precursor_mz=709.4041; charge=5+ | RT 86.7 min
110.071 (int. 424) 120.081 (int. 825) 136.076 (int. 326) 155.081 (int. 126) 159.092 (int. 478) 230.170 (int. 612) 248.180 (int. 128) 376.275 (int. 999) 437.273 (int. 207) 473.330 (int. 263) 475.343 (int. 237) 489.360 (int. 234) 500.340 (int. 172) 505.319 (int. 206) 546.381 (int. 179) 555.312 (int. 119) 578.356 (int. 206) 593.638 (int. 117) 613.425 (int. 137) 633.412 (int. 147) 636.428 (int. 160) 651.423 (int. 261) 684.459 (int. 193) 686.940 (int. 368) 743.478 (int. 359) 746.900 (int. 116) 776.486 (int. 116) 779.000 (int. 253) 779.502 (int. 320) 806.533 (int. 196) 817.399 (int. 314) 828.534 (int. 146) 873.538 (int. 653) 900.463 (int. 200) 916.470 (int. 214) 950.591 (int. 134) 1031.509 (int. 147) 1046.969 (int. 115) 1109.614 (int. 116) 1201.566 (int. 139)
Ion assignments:
376.275,y1
475.343,y2
776.486,y5
873.538,y6
437.273,y6 2+
651.423,y8 2+
686.940,y9 2+
743.478,y10 2+
779.000,y11 2+
828.534,y12 2+
817.399,b7
916.470,b8
1201.566,b11-H2O
155.081,internal-PG
500.340,internal-AAK[TMT6plex]
613.425,internal-LAAK[TMT6plex]
110.071,imm H
120.081,imm F
159.092,imm W
230.170,whole tag
779.502,y11 2+ iso1
Putative peptide: FFNHLSAVSESIQALGWVALAAK[TMT6plex]PGPFVK[TMT6plex] [high, 90%]
Chemical formula: C163[13C]8H262N38[15N]2O41; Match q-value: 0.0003; Protein: Adenylyl cyclase-associated protein 1 (Cap1, P40124); Taxon: Mus musculus; Observed mass: 3541.984 Da

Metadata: Organism(s): Mus musculus. Recorded for this sample: strain: C57BL/6N; sex: male and female mixed in TMT set. Digestion: trypsin. The instrument in this experiment was Orbitrap Exploris 240; ions were fragmented by HCD.